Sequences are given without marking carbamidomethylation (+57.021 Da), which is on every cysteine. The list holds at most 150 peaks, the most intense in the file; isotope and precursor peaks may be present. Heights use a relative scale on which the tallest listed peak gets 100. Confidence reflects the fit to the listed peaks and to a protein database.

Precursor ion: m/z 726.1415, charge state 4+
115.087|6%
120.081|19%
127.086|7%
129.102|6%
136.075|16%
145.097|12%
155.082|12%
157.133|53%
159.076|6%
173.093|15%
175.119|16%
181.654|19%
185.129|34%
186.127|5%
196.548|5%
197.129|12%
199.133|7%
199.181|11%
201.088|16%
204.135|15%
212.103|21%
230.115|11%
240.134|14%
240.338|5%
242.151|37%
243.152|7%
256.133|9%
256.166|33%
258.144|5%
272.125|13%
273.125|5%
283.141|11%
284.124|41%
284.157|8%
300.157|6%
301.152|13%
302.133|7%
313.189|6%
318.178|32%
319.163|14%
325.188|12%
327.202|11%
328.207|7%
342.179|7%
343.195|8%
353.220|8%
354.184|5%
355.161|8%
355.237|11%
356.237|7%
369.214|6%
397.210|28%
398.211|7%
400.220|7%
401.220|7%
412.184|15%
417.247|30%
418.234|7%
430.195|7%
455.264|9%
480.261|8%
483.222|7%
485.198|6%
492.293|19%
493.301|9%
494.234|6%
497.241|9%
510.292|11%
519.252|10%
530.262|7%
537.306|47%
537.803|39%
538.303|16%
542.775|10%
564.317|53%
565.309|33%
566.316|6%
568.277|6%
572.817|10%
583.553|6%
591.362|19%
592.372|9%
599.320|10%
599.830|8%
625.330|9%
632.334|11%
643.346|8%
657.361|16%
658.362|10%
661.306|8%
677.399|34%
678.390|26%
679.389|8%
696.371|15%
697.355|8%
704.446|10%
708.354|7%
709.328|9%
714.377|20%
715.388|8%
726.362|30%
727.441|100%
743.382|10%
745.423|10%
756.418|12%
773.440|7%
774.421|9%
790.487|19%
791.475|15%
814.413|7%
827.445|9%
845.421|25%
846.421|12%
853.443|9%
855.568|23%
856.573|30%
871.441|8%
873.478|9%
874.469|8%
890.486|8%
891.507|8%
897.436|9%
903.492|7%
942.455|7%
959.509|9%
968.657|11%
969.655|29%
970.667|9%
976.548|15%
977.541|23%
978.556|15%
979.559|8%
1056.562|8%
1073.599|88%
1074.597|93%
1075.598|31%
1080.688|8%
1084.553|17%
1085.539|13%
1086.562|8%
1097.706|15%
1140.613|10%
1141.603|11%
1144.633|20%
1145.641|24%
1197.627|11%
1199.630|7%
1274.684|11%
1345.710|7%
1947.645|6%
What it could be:
- ALAAGASTAMLGSLLAGTAEAPGELIFVNGK, probability 0.99
Elemental formula: C128H213N33O41S; Precursor error: +1.8 ppm; Bonds covered: 16 of 30; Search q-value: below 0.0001; Stretches of unproven order: A1-L2, G5-A6, S7-T8, L11-E20, G23-E24, G30-K31
Peak labels:
mz,ion
120.081,immonium F
129.102,y1-H2O
157.133,a2
185.129,b2
204.135,y2
240.134,int LGS-H2O
242.151,int LAG
243.152,int LAG isotope
256.166,b3
258.144,int LGS
272.125,int AEA
284.124,int PGE
300.157,int GEL
301.152,y3-NH3
302.133,int TAE
313.189,int LAAG
318.178,y3
327.202,b4
355.161,int EAPG
355.237,int LLAG
397.210,int PGEL
398.211,int PGEL isotope
400.220,y4-NH3
417.247,y4
455.264,b6
480.261,y9-NH3++
510.292,int PGELI
537.306,y10++
537.803,y10++ isotope
538.303,y10++ 2nd isotope
564.317,y5
572.817,y11++
625.330,b8-H2O
643.346,b8
657.361,int PGELIF
658.362,int PGELIF isotope
677.399,y6
696.371,b9-H2O
714.377,b9
743.382,y15-NH3++
790.487,y7
845.421,b10
846.421,b10 isotope
891.507,y18-H2O++
959.509,y9-NH3
976.548,y9
1056.562,y10-NH3
1073.599,y10
1074.597,y10 isotope
1075.598,y10 2nd isotope
1084.553,b13-H2O
1144.633,y11
1145.641,y11 isotope
1197.627,b14-H2O
Further peaks fit a co-eluting peptide: GATYGMTQLLYSDAIVGFLR/3 at m/z 726.04, with y1 175.119, b3 230.115, y4 492.293, y5 591.362, y6 704.446, y9 977.541, y10 1140.613

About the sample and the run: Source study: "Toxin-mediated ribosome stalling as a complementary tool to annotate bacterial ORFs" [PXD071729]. Taxon: Mycobacterium tuberculosis H37Rv. The protease used was trypsin. Instrument | Orbitrap Eclipse.